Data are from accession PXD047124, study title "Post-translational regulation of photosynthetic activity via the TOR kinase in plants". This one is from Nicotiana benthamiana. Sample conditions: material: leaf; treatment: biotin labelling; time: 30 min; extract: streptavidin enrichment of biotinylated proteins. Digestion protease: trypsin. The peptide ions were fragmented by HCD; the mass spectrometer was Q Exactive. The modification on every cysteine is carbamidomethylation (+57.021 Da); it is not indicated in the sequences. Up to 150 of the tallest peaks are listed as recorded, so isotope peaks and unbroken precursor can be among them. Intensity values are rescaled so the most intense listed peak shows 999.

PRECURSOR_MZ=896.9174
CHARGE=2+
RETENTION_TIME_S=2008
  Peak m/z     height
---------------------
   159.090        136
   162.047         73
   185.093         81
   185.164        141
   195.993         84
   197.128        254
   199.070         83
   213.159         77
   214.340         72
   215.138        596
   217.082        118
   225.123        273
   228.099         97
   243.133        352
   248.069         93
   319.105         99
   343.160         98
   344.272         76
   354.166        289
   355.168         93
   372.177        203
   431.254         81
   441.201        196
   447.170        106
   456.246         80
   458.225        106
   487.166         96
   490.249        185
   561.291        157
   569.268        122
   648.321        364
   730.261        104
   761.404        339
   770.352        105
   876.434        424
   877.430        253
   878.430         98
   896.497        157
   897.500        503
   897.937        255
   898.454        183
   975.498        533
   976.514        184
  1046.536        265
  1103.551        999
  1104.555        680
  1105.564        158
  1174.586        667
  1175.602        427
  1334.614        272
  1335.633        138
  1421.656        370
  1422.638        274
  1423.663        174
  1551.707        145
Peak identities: 490.249 -> y4, 561.291 -> y5 +A, 648.321 -> y6 +S, 761.404 -> y7 +L, 876.434 -> y8 +D, 975.498 -> y9 +V, 1046.536 -> y10 +A, 1103.551 -> y11 +G, 1174.586 -> y12 +A, 1334.614 -> y13 +C, 1421.656 -> y14 +S, 243.133 -> b2 +EL, 372.177 -> b3 +E, 225.123 -> b2-H2O, 354.166 -> b3-H2O, 441.201 -> b4-H2O, 215.138 -> a2, 199.070 -> ES-H2O internal, 217.082 -> ES internal, 248.069 -> SC internal, 319.105 -> SCA internal, 343.160 -> GAVD internal, 355.168 -> b3-H2O iso1, 877.430 -> y8 iso1, 878.430 -> y8 iso2, 1104.555 -> y11 iso1, 1105.564 -> y11 iso2
Best candidate: ELESCAGAVDLSADLDK (very high, 99%)
Modified residues: only the fixed ones
Elemental formula: C73H121N19O31S
Theoretical neutral mass: 1791.8197 Da
Precursor mass error: +0.3 ppm
Cleavages seen: 12 of 16